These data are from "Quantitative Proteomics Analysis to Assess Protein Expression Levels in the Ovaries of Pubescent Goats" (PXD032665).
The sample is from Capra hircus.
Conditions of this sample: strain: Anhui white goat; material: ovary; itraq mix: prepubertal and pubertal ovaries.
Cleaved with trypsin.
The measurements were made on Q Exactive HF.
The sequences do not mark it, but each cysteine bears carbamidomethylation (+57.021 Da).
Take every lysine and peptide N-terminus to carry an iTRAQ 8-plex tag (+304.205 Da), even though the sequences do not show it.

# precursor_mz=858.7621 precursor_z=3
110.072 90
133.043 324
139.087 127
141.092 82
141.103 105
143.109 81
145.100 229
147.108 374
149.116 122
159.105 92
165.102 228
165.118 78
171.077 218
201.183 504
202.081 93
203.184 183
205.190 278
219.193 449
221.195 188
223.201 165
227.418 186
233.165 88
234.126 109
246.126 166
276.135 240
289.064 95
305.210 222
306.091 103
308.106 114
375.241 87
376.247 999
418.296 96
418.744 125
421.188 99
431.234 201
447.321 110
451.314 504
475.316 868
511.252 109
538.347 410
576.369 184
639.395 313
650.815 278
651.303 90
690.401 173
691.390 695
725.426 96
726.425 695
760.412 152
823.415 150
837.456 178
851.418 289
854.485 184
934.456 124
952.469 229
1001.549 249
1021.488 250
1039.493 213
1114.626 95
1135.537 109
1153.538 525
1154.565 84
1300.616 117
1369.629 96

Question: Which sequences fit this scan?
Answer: {"AVTDCTSNFCLFQSTSK": "near certain"}

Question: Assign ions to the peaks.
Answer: 133.043 -> imm(C(cam)), 202.081 -> internal SN, 305.210 -> intact tag, 308.106 -> internal FC, 376.247 -> b1, 418.744 -> y5-H2O^2, 421.188 -> internal FCL, 447.321 -> a2, 451.314 -> y1, 475.316 -> b2, 538.347 -> y2, 576.369 -> b3, 639.395 -> y3, 691.390 -> b4, 726.425 -> y4, 837.456 -> y5-NH3, 851.418 -> b5, 854.485 -> y5, 934.456 -> b6-H2O, 952.469 -> b6, 1001.549 -> y6, 1021.488 -> b7-H2O, 1039.493 -> b7, 1114.626 -> y7, 1135.537 -> b8-H2O, 1153.538 -> b8, 1300.616 -> b9

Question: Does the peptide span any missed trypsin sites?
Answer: Missed sites: 0.

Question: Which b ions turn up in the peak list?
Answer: b1, b2, b3, b4, b5, b6, b7, b8 and b9.